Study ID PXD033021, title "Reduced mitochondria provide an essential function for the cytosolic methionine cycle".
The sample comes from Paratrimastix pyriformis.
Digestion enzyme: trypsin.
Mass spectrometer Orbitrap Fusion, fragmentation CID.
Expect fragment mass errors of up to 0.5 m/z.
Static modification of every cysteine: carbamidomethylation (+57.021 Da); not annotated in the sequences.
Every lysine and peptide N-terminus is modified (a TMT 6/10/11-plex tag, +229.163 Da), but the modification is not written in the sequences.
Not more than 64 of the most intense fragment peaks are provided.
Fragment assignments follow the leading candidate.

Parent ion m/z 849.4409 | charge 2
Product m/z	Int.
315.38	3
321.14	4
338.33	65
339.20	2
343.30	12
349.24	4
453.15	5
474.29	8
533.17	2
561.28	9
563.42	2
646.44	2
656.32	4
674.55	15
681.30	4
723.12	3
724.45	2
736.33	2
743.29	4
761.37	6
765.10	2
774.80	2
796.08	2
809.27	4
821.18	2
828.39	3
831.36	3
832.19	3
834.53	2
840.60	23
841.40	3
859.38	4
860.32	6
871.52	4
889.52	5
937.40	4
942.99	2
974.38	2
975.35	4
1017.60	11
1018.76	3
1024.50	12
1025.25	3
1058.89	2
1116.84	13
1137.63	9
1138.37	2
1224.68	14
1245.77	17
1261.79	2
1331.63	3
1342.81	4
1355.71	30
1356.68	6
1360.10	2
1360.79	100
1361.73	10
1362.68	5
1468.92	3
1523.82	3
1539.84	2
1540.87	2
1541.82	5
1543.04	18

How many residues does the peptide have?
It contains 12 residues.

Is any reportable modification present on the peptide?
No, none.

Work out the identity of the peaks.
338.33 y2; 453.15 y3; 681.30 y5; 937.40 y7; 1024.50 y8; 1137.63 y9; 1224.68 y10; 1355.71 y11; 343.30 b1; 474.29 b2; 561.28 b3; 674.55 b4; 761.37 b5; 889.52 b6; 1017.60 b7; 1116.84 b8; 1245.77 b9; 1360.79 b10; 1523.82 b11; 321.14 y2-NH3; 871.52 b6-H2O; 1342.81 b10-H2O; 315.38 a1; 646.44 a4; 840.60 p-H2O++; 1018.76 b7 isotope; 1356.68 y11 isotope; 1361.73 b10 isotope

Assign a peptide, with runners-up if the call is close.
IMSLSQQVEDYR
Assignment confidence: confident, 99%

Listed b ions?
b1, b2, b3, b4, b5, b6, b7, b8, b9, b10 and b11.

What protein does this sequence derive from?
Proteasome activator protein (PAPYR_2573, A0ABQ8UU96), residues 56 to 67.

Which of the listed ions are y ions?
y2, y3, y5, y7, y8, y9, y10 and y11.

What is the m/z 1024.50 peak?
mz=1024.50; ion=y8; description=the last 8 residues (SQQVEDYR), charge 1+